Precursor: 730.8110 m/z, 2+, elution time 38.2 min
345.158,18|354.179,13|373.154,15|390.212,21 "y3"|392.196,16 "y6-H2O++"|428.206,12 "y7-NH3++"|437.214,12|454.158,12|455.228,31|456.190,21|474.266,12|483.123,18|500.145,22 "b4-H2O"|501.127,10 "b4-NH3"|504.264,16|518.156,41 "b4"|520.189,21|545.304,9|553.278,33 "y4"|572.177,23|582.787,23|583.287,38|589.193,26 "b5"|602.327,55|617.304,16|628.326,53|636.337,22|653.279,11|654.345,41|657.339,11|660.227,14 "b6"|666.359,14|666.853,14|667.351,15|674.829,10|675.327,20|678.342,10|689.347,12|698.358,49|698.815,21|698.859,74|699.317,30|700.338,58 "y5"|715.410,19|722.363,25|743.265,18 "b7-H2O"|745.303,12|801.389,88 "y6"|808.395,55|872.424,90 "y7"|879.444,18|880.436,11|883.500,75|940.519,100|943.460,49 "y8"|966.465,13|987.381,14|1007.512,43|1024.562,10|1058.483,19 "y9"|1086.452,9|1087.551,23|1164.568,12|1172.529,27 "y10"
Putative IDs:
1) [Formyl]-EMNDAATFYTNR (80%)
Measured neutral mass: 1459.607 Da

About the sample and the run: The specimen is from Homo sapiens. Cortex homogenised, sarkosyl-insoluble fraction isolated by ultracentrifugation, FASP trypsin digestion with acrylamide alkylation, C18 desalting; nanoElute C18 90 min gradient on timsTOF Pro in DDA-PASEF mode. Sample conditions: material: cerebral cortex; clinical group: chronic traumatic encephalopathy; extract: sarkosyl-insoluble fraction. The sample was digested using trypsin. Instrument = timsTOF Pro.